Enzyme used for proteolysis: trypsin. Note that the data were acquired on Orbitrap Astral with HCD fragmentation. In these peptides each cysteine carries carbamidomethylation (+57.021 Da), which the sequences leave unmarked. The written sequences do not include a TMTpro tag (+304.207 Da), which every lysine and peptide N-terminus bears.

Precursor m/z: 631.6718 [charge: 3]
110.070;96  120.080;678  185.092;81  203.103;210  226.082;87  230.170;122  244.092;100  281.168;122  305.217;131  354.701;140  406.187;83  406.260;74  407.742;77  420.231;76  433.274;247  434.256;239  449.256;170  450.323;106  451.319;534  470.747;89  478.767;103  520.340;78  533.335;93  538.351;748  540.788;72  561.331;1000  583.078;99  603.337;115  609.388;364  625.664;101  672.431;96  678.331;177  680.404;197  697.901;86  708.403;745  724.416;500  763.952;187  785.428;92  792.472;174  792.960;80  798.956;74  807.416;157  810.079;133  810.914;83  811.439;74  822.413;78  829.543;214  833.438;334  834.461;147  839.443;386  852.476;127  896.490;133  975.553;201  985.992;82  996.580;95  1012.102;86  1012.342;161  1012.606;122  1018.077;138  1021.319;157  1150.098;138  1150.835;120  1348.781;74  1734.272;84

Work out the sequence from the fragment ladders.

The neutral mass is 1891.994 Da for the 3+ precursor at m/z 631.6718.

Take water plus a proton (19.018) as the start and read the y series from the C-terminus:
y1 451.319: +432.301 = K(+304.21)
y2 538.351: +87.032 = S
y3 609.388: +71.037 = A
y4 724.416: +115.028 = D
y5 852.476: +128.060 = Q
From: last y ion; to: whole peptide (MH+); difference: 1040.52 = unidentified residues

b-ion ladder, read starting at the N-terminus, from a single proton (1.007):
b1 433.274: +432.267 = Q with the terminal +304.21
b2 561.331: +128.057 = Q
b3 708.403: +147.072 = F
b4 839.443: +131.040 = M

Across the two ladders, b 839.443 to the complement of y 852.476: 202.09 = a gap, perhaps A + M, or T + T

Reading, N- to C-terminus: QQFM<202.09>QDASK (unresolved stretches are given as masses).

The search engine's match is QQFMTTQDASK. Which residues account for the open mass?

Gap 202.09 -> TT (202.095)
Calculated mass 1891.996 Da; observed 1891.994 Da.

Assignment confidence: confident, 99%
Marked peaks:
- immonium F, 120.08
- TT-H2O internal, 185.09
- TT internal, 203.10
- QD internal, 244.09
- cleaved tag, 305.22
- b1, 433.27
- y1, 451.32
- y2-H2O, 520.34
- a2, 533.34
- y2, 538.35
- b2, 561.33
- y3, 609.39
- precursor-H2O 3+, 625.66
- a3, 680.40
- b3, 708.40
- y4, 724.42
- b4-NH3, 822.41
- y5-H2O, 834.46
- b4, 839.44
- y5, 852.48